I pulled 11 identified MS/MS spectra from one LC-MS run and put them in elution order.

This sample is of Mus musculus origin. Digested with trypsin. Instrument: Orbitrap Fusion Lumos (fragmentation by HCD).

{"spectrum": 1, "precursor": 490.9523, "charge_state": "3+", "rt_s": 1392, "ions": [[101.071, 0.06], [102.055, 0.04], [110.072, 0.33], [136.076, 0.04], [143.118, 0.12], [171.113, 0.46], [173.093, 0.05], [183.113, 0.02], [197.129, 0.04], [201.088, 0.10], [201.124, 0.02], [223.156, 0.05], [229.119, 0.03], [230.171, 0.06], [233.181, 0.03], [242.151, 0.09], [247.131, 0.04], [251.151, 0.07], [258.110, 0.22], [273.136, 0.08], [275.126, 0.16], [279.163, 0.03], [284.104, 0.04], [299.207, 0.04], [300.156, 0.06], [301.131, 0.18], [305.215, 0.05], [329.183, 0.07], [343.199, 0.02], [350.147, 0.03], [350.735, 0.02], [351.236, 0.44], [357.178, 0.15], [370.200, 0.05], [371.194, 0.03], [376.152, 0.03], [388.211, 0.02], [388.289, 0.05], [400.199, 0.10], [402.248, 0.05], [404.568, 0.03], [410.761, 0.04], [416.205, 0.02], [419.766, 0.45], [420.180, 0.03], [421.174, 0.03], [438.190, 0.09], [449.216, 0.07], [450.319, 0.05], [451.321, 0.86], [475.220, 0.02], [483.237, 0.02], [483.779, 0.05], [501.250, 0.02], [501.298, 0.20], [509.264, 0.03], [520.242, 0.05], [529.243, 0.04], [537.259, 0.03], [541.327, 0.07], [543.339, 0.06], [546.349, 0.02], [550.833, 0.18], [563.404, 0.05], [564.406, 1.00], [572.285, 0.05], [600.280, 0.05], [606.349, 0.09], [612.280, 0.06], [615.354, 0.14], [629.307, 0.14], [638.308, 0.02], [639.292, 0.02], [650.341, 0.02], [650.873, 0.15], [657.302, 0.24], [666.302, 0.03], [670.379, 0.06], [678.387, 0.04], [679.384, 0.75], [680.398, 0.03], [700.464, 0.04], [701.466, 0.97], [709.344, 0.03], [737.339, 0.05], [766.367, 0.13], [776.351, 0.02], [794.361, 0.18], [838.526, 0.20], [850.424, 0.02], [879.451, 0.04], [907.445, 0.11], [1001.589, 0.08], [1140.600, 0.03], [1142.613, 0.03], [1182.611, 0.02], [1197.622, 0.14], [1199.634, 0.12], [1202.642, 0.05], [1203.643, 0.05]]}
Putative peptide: IGAEVYHHLK[TMTpro] (0.99)
Mods: a TMTpro tag on K10; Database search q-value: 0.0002; Order not shown by the fragments: none
Assigned peaks:
imm E: 102.055
imm H: 110.072
imm Y: 136.076
a2: 143.118
b2: 171.113
internal AE-CO: 173.093
internal AE: 201.088
internal EV-CO: 201.124
internal HL-CO: 223.156
internal EV: 229.119
b3: 242.151
internal HH-CO: 247.131
internal HL: 251.151
internal GAE: 258.110
internal YH-CO: 273.136
internal HH: 275.126
internal AEV: 300.156
internal YH: 301.131
cleaved tag: 305.215
a4: 343.199
y3++: 351.236
internal GAEV: 357.178
b4: 371.194
internal HHL: 388.211
internal VYH: 400.199
y4++: 419.766
internal YHH: 438.190
y1: 451.321
y5++: 501.298
internal EVYH: 529.243
internal VYHH: 537.259
y6++: 550.833
y2: 564.406
y7-H2O++: 606.349
y7++: 615.354
y8++: 650.873
y9-H2O++: 670.379
y9++: 679.384
y3: 701.466
y4: 838.526
a8: 879.451
b8: 907.445
y5: 1001.589

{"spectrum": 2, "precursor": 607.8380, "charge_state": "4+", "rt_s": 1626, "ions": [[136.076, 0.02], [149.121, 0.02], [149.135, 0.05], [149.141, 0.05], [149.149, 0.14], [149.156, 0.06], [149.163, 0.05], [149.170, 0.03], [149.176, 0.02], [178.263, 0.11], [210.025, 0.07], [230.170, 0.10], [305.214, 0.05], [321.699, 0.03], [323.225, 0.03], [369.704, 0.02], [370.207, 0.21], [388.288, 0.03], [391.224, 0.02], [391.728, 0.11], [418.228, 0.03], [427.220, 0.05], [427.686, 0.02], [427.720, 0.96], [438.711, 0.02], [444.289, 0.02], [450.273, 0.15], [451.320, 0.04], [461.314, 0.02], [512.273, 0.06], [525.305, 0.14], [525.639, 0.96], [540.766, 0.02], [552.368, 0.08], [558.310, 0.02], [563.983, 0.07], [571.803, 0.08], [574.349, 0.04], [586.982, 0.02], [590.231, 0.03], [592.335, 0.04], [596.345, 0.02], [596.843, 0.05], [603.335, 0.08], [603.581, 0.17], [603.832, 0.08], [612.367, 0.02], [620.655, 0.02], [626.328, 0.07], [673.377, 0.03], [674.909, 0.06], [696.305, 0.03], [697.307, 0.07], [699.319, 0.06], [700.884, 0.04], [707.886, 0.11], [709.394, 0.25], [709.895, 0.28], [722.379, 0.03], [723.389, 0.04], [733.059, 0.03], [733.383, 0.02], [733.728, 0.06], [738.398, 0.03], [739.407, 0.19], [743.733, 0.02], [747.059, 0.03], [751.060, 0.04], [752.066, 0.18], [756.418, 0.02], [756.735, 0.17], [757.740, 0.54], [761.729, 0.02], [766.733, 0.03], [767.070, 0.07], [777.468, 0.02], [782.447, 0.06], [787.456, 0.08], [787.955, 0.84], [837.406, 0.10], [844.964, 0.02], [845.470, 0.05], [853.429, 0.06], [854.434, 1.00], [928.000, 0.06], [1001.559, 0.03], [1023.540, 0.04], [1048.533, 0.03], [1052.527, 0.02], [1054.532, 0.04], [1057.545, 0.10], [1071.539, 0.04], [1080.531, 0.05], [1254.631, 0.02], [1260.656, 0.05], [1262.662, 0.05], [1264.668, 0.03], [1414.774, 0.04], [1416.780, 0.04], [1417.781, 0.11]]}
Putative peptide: [TMTpro]-RYDDPEVQK[TMTpro]DTK[TMTpro] with a sodium ion in place of a proton (+21.982 Da) (unlocalised) (0.90)
Assigned peaks:
imm Y: 136.076
cleaved tag: 305.214
b3++: 370.207
b4++: 427.720
y6+++: 450.273
y1: 451.320
b1: 461.314
y8+++: 525.639
b6++: 540.766
y2: 552.368
y9+++: 563.983
prec-H2O++++: 603.335
prec-NH3++++: 603.581
prec-NH3++++ isotope: 603.832
b10+++: 626.328
y6++: 674.909
b3-NH3: 722.379
b3: 739.407
y8++: 787.955
b4-NH3: 837.406
y9++: 845.470
b4: 854.434
internal PEVQK[TMTpro]D[Cation:Na]: 1023.540
a6: 1052.527
b6: 1080.531

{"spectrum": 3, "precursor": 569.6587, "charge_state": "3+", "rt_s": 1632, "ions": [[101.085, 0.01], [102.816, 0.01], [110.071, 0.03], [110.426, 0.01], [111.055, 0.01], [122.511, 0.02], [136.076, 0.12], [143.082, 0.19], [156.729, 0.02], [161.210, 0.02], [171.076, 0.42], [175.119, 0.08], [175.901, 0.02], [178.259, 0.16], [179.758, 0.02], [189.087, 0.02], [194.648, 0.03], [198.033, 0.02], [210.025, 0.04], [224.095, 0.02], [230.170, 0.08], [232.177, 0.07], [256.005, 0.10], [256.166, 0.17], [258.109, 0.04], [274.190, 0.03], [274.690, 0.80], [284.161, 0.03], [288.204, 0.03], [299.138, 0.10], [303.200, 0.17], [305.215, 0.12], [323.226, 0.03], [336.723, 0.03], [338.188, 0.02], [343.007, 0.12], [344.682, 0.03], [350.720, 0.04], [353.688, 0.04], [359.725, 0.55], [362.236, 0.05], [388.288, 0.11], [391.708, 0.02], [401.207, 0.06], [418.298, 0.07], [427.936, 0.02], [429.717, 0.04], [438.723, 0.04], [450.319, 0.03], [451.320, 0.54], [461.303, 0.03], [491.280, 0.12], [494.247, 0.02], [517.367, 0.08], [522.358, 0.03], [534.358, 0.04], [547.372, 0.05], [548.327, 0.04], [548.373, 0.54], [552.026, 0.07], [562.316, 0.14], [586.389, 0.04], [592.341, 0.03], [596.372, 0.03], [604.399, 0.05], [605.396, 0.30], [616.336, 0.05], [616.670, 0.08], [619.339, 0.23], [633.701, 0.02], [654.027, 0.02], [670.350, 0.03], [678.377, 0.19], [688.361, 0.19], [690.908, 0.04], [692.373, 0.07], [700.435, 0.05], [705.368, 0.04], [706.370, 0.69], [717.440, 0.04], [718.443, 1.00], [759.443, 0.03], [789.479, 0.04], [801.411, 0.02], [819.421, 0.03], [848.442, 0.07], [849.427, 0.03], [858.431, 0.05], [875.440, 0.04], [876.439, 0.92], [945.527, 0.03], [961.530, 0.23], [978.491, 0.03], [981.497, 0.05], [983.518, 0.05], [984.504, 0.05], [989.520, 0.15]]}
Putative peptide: [TMTpro]-GEAGSP[Oxidation]GIP[Oxidation]GPK[TMTpro] (0.90)
Mods: a TMTpro tag on the N-terminus, oxidation on P6, oxidation on P9 and a TMTpro tag on K12; Order not shown by the fragments: none
Assigned peaks:
internal P[Oxidation]G-CO: 143.082
internal P[Oxidation]G: 171.076
internal EAG: 258.109
y2++: 274.690
internal P[Oxidation]GI: 284.161
y3++: 303.200
cleaved tag: 305.215
y4++: 359.725
b1: 362.236
y1: 451.320
b2: 491.280
y2: 548.373
b3: 562.316
y3: 605.396
b4: 619.339
a5: 678.377
b5-H2O: 688.361
y4-H2O: 700.435
b5: 706.370
y4: 718.443
b6-H2O: 801.411
b6: 819.421
a7: 848.442
b7-H2O: 858.431
b7: 876.439
a8: 961.530
b8: 989.520

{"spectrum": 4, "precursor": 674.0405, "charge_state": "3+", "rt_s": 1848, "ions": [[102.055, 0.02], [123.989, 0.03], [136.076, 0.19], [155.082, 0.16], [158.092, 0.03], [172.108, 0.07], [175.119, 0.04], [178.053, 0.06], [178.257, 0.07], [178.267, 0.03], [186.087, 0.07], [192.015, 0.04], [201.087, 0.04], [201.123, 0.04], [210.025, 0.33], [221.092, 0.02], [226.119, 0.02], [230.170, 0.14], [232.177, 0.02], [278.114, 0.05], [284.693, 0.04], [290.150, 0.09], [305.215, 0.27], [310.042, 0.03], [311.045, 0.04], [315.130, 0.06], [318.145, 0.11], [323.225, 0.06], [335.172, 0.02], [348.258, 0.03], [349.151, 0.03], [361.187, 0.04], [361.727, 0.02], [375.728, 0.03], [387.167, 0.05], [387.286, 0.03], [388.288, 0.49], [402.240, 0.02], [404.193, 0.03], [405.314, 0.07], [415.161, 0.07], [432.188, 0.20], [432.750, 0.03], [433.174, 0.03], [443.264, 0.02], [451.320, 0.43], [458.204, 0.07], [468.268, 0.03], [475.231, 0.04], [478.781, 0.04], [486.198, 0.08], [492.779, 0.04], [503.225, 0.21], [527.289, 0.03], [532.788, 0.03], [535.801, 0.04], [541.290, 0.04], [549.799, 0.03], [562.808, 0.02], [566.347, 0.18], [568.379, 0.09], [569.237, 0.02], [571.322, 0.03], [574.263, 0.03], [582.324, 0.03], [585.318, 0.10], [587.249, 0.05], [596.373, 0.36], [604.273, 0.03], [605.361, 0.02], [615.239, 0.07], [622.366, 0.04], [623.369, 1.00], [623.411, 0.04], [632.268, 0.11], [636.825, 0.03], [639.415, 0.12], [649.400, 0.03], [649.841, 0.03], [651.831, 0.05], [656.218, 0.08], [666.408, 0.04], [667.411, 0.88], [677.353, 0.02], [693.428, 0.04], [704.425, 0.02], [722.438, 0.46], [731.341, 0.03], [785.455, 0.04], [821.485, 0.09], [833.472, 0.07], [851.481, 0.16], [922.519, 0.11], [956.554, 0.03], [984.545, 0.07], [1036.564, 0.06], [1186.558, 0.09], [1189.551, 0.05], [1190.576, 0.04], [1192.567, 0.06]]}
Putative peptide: K[TMTpro]YAPGYNAEVGDK[TMTpro] (0.99)
Mods: a TMTpro tag on K1 and a TMTpro tag on K13; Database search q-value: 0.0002; Order not shown by the fragments: K1-Y2, P4-G5
Assigned peaks:
imm E: 102.055
imm Y: 136.076
internal PG: 155.082
internal NA-CO: 158.092
internal NA: 186.087
internal AE: 201.087
internal GY: 221.092
internal APG: 226.119
internal YN: 278.114
cleaved tag: 305.215
internal NAE: 315.130
internal PGY: 318.145
internal YNA: 349.151
b5-H2O++: 402.240
a1: 405.314
internal PGYN: 432.188
y1: 451.320
b6++: 492.779
internal PGYNA: 503.225
b7-NH3++: 541.290
b7++: 549.799
y2: 566.347
a2: 568.379
b8++: 585.318
b2: 596.373
y3-H2O: 605.361
y3: 623.369
internal PGYNAE: 632.268
a3: 639.415
b3-H2O: 649.400
b9++: 649.841
b3: 667.411
y10++: 677.353
y4-H2O: 704.425
y4: 722.438
b5: 821.485
y5-H2O: 833.472
y5: 851.481
y6: 922.519
a6: 956.554
b6: 984.545
y7: 1036.564

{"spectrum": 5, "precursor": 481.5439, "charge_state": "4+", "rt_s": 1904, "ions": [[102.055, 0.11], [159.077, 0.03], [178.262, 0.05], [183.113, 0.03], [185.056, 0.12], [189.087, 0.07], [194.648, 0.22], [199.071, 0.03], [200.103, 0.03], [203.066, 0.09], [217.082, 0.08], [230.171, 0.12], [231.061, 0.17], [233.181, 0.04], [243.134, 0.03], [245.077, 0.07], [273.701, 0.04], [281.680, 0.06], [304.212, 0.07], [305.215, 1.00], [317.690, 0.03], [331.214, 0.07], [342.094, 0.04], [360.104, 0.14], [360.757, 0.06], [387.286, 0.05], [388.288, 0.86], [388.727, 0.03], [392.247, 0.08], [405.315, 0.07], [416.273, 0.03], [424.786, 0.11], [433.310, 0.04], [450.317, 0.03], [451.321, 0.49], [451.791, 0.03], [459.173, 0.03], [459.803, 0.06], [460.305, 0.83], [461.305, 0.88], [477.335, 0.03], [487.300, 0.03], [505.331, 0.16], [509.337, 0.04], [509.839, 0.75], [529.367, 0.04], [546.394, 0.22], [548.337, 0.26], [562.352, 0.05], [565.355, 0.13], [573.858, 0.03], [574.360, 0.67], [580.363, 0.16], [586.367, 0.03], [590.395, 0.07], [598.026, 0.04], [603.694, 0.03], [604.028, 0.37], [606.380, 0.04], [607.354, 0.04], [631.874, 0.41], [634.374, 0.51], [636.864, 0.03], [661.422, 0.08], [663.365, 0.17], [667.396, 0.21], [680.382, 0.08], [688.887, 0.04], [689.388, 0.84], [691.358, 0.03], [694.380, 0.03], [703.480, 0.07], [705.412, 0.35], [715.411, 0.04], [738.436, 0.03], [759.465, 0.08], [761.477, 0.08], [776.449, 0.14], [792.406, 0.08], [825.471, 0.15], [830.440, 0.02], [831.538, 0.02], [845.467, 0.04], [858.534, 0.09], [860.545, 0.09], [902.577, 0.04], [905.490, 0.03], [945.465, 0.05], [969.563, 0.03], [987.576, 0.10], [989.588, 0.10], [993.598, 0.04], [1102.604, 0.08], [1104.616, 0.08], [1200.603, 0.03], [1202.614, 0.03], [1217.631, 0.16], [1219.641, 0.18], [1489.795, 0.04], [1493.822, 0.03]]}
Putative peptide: LK[TMTpro]DDEVAQLRK[TMTpro] (0.99)
Mods: a TMTpro tag on K2 and a TMTpro tag on K11; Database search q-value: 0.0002; Order not shown by the fragments: none
Assigned peaks:
imm E: 102.055
internal AQ: 200.103
internal DD-CO: 203.066
internal DE-CO: 217.082
internal DD: 231.061
internal DE: 245.077
b2++: 273.701
y2++: 304.212
cleaved tag: 305.215
b3++: 331.214
internal DDE-H2O: 342.094
internal DDE: 360.104
y3++: 360.757
b4++: 388.727
y4-NH3++: 416.273
y4++: 424.786
y1-H2O: 433.310
y1: 451.321
y5-NH3++: 451.791
internal DDEV: 459.173
y5++: 460.305
y6++: 509.839
b2-NH3: 529.367
b2: 546.394
internal K[TMTpro]D: 548.337
y7-H2O++: 565.355
y7++: 574.360
y2-NH3: 590.395
y10+++: 604.028
y8++: 631.874
b3: 661.422
internal K[TMTpro]DD: 663.365
y9-H2O++: 680.382
y9++: 689.388
y3-NH3: 703.480
b4: 776.449
internal K[TMTpro]DDE: 792.406
y4-NH3: 831.538
y5-NH3: 902.577
b5: 905.490

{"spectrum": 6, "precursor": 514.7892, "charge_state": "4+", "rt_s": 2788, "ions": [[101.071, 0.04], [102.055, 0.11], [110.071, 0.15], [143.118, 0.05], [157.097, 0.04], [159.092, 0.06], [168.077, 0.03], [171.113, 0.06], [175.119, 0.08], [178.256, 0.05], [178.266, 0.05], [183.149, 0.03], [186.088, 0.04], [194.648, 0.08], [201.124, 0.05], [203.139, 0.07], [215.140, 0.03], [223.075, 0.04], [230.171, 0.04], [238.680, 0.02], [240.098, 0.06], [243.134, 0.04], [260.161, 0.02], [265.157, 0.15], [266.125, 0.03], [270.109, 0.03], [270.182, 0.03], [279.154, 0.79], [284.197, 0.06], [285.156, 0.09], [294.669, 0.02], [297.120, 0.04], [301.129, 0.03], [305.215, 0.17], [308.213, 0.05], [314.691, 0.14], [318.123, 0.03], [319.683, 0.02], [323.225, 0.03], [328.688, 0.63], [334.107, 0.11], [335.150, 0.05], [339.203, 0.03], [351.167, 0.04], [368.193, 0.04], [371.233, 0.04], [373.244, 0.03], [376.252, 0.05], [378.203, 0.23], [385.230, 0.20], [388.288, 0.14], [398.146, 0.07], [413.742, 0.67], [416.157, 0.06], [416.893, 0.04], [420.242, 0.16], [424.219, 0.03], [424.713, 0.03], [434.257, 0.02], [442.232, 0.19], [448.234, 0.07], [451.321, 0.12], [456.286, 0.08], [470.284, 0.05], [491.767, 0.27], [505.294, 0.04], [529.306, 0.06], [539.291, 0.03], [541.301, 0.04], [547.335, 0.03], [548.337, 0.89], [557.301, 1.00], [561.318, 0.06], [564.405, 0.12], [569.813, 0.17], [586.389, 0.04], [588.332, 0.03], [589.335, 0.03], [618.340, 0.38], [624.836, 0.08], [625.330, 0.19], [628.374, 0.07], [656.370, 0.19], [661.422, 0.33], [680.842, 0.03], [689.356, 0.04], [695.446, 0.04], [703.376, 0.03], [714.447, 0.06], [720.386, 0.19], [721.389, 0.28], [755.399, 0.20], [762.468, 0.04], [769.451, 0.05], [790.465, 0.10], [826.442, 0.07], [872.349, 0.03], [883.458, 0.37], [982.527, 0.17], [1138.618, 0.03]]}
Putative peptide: K[TMTpro]DLEQGVVGAHGLLC[Carbamidomethyl]R (0.99)
Mods: a TMTpro tag on K1 and carbamidomethylation on C15; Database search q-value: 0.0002; Order not shown by the fragments: K1-D2
Assigned peaks:
imm Q: 101.071
imm E: 102.055
imm H: 110.071
y2++: 168.077
y1: 175.119
internal GAH: 266.125
internal GLL: 284.197
internal QGV: 285.156
cleaved tag: 305.215
y2-NH3: 318.123
y2: 335.150
y6++: 378.203
y8++: 442.232
y3: 448.234
y9++: 491.767
y10++: 541.301
b2: 548.337
y4: 561.318
y11++: 569.813
y5: 618.340
y12-NH3++: 625.330
b3: 661.422
y13-H2O++: 689.356
y6: 755.399
a4: 762.468
b4: 790.465
y7: 826.442
y8: 883.458
y9: 982.527
y11: 1138.618

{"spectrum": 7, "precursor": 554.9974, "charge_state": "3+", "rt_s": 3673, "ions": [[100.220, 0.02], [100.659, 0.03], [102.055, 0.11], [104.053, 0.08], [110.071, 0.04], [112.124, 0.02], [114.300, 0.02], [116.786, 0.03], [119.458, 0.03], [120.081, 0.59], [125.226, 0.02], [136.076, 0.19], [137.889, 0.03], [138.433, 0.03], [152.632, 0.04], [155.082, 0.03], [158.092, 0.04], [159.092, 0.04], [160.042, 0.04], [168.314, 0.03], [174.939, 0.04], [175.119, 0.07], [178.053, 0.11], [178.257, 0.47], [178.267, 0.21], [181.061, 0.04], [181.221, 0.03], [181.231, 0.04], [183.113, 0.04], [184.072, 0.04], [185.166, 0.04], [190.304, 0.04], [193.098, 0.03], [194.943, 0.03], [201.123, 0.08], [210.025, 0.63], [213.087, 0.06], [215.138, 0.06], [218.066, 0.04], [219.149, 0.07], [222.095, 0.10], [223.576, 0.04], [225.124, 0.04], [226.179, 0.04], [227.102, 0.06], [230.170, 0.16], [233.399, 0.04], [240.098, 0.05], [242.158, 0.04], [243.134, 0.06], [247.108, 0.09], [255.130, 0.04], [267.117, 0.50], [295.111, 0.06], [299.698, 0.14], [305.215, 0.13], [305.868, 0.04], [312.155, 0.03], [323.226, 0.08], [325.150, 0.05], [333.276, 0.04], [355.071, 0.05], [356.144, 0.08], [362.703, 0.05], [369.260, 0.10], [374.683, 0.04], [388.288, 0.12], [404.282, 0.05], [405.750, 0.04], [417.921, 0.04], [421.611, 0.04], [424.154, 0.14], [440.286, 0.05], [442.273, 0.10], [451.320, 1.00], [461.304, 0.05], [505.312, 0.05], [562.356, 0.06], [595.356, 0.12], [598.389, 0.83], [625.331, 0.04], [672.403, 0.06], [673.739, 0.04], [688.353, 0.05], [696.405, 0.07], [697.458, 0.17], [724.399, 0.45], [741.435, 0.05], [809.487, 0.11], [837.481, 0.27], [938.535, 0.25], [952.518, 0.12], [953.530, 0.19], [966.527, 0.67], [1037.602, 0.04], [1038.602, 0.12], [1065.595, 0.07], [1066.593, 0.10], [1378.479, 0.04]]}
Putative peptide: VLRPEELEVFK[TMTpro] (0.99)
Mods: a TMTpro tag on K11; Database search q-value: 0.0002; Order not shown by the fragments: V1-R3, P4-E5
Assigned peaks:
imm E: 102.055
imm F: 120.081
a2: 185.166
internal EL-CO: 215.138
internal EL-H2O: 225.124
internal PE: 227.102
internal EL: 243.134
y2++: 299.698
cleaved tag: 305.215
internal PEE: 356.144
b6++: 362.703
b3: 369.260
y1: 451.320
b5: 595.356
y2: 598.389
a6: 696.405
y3: 697.458
b6: 724.399
a7: 809.487
b7: 837.481
a8: 938.535
b8: 966.527
a9: 1037.602
b9: 1065.595
b9 isotope: 1066.593

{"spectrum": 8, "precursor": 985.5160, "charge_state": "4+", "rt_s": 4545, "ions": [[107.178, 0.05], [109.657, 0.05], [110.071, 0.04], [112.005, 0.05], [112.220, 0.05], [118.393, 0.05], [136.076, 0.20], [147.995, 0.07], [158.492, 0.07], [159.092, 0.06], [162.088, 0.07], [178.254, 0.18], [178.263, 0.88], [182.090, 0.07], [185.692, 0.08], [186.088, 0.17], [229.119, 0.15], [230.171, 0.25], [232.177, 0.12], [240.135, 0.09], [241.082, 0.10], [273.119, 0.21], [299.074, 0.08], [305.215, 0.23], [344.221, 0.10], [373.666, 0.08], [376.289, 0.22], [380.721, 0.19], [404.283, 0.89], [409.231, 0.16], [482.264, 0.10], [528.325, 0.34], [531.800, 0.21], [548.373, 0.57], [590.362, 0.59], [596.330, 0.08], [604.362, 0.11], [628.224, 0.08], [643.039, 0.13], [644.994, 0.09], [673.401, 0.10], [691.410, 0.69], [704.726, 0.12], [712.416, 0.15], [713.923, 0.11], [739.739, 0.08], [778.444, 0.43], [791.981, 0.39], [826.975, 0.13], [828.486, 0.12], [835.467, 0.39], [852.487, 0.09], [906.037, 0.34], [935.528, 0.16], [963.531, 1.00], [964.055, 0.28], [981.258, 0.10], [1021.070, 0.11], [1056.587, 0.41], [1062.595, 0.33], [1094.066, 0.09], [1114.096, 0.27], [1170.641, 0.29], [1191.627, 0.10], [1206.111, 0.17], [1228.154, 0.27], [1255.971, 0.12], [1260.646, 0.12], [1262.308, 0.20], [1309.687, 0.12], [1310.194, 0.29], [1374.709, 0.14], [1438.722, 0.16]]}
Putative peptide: [TMTpro]-VWTSGQVEEYDLDADDIN[Deamidated]SRVEMK[TMTpro]PK[TMTpro] via the M+1 peak (0.90)
Mods: a TMTpro tag on the N-terminus, deamidation on N18, a TMTpro tag on K24 and a TMTpro tag on K26; Order not shown by the fragments: I17-N18, S19-K24, P25-K26
Assigned peaks:
imm Y: 136.076
imm W: 159.092
internal GQ: 186.088
internal VE: 229.119
internal SGQ: 273.119
cleaved tag: 305.215
a1: 376.289
b1: 404.283
y8+++: 528.325
y2: 548.373
b2: 590.362
y10+++: 604.362
b3-H2O: 673.401
b3: 691.410
y13+++: 704.726
b4: 778.444
y8++: 791.981
b5: 835.467
y10++: 906.037
a6: 935.528
b6: 963.531
y12++: 1021.070
y13++: 1056.587
b7: 1062.595
y14++: 1114.096
y15++: 1170.641
b8: 1191.627
y16++: 1228.154
y17++: 1309.687
y17++ isotope: 1310.194
y19++: 1438.722

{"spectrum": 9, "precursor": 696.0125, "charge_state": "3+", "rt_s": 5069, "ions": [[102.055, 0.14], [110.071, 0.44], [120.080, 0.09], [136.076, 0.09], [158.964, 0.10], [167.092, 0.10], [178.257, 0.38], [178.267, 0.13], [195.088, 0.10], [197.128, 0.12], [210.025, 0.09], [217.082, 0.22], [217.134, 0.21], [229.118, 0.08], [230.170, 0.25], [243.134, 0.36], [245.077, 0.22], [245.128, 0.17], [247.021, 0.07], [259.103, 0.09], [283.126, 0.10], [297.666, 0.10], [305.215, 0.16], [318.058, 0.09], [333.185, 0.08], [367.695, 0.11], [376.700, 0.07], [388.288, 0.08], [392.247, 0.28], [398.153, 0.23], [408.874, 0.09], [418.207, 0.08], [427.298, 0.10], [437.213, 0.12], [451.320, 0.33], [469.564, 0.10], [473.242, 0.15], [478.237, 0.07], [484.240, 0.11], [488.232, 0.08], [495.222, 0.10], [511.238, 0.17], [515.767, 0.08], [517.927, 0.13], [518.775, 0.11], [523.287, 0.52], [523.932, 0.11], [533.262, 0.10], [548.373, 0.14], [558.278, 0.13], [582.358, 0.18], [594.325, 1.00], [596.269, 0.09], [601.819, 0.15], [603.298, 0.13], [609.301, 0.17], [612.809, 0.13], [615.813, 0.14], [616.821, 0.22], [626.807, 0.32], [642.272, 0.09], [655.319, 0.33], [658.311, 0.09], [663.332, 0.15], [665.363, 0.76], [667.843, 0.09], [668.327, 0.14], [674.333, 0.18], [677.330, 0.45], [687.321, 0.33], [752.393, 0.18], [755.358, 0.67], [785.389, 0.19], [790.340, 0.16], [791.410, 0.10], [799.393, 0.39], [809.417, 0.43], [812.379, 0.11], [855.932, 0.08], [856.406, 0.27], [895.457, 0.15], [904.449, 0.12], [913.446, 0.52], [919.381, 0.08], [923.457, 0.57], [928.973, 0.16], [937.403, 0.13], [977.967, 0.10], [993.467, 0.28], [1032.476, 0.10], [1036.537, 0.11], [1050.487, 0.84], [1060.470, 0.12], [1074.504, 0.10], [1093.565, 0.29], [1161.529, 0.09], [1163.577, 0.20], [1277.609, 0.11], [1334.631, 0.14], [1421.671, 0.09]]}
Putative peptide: [TMTpro]-SMAASGNLGHTPFLDEL plus a sodium ion in place of a proton (+21.982 Da), site not determined (0.90)
Assigned peaks:
imm E: 102.055
imm H: 110.071
imm F: 120.080
internal GH-CO: 167.092
internal GH: 195.088
internal PF-CO: 217.134
y2-H2O: 243.134
internal PF: 245.128
internal SGN: 259.103
cleaved tag: 305.215
b1: 392.247
y3: 398.153
y8-H2O++: 488.232
internal PFLD[Cation:Na]: 495.222
y4: 511.238
b2: 523.287
b3: 594.325
b10++: 615.813
y5: 658.311
b4: 665.363
b5: 752.393
y6: 755.358
b6-H2O: 791.410
b6: 809.417
y7: 856.406
a7: 895.457
b15-H2O++: 904.449
b15++: 913.446
b7: 923.457
b16++: 977.967
y8: 993.467
y9-H2O: 1032.476
b8: 1036.537
y9: 1050.487
b9: 1093.565
y10: 1163.577
y11: 1277.609
y12: 1334.631
y13: 1421.671

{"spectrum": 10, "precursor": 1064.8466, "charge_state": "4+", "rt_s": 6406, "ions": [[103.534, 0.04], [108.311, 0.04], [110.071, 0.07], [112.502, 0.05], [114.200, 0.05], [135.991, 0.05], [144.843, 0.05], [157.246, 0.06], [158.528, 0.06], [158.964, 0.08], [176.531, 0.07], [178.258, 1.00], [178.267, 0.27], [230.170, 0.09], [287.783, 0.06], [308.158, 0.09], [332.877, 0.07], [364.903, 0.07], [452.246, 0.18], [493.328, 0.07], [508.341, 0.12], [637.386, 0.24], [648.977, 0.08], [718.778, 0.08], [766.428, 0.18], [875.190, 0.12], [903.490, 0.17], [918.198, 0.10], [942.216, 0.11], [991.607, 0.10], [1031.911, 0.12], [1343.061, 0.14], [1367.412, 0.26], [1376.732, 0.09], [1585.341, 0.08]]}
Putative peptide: [TMTpro]-K[TMTpro]QLEAEK[TMTpro]LELQSALEEAEASLEHEEGK[TMTpro] via the M+1 peak (0.90)
Mods: a TMTpro tag on the N-terminus, a TMTpro tag on K1, a TMTpro tag on K7 and a TMTpro tag on K27; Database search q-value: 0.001; Order not shown by the fragments: K1-E9, L10-E15, A17-E22, G26-K27
Assigned peaks:
imm H: 110.071
y5++: 452.246
y2: 508.341
y3: 637.386
y4: 766.428
b15+++: 875.190
y5: 903.490
b16+++: 918.198
b9++: 991.607

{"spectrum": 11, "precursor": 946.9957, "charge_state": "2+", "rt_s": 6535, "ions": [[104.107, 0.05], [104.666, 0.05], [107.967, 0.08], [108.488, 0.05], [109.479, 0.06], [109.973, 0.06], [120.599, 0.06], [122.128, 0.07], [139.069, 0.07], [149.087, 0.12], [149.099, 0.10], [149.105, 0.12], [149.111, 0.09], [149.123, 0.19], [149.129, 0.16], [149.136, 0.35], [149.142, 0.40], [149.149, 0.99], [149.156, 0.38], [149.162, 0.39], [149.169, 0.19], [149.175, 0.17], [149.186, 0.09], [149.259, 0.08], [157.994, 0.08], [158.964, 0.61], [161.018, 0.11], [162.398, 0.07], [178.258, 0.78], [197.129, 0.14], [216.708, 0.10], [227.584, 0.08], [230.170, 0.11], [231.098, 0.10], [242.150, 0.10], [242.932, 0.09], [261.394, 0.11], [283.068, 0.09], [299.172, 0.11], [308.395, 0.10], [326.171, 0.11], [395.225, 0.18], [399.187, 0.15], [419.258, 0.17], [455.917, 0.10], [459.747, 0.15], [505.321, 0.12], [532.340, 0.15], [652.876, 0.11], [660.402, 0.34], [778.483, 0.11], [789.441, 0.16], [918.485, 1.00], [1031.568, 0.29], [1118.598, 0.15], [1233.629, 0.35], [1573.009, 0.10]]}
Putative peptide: [TMTpro]-NLQEEISDLTEQLG (0.99)
Mods: a TMTpro tag on the N-terminus; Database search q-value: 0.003; Order not shown by the fragments: L9-G14
Assigned peaks:
y3-H2O: 299.172
b1: 419.258
b2: 532.340
b3: 660.402
b4: 789.441
b5: 918.485
b6: 1031.568
b7: 1118.598
b8: 1233.629